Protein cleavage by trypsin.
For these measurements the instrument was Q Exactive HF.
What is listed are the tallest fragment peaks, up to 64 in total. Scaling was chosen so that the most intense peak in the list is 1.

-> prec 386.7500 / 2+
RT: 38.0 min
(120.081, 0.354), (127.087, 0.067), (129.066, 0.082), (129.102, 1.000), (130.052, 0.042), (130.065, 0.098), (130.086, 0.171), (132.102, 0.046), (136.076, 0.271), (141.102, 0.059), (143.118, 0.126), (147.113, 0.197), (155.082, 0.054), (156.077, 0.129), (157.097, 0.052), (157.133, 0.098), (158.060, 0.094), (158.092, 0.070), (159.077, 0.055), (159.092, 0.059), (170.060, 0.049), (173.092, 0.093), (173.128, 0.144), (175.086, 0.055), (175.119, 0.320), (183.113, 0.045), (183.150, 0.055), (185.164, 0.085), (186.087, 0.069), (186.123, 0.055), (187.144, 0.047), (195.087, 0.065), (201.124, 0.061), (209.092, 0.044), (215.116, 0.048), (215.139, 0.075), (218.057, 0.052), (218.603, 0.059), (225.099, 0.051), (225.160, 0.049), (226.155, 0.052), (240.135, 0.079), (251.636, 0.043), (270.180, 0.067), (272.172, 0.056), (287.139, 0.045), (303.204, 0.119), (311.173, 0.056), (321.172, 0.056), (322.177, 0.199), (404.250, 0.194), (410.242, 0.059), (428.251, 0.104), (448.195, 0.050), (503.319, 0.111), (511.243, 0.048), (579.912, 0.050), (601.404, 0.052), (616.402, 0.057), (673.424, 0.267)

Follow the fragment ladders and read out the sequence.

The precursor ion (m/z 386.7500, charge 2+) has a neutral mass of 771.485 Da.

The y ions, taken from the C-terminus, build up from water plus a proton (19.018):
y1 147.113: +128.095 = K
y? 303.204: +156.091 = tentatively R, or G + V, order unknown
y? 404.250: +101.046 = T
y? 503.319: +99.069 = V
y? 616.402: +113.083 = L/I
y? 673.424: +57.022 = G
The whole peptide (MH+) lies 99.07 above the last y ion, matching V

Reading from the N-terminal end, the b series starts at a proton (1.007):
b? 157.097: +156.090 = tentatively R, or G + V, order unknown
b? 270.180: +113.083 = L/I

Reading, N- to C-terminus: VGLVT[156.091]K (unresolved stretches are given as masses). Read L as L or I.

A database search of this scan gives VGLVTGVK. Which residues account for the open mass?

GV weighs 156.090, for the gap of 156.091.
Total: 771.485 Da calculated, 771.485 Da from the precursor.

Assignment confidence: 99%
What each peak is: 129.10 = a2 | 130.09 = y1-NH3 | 147.11 = y1 | 157.10 = b2 | 270.18 = b3 | 303.20 = y3 | 404.25 = y4 | 503.32 = y5 | 616.40 = y6 | 673.42 = y7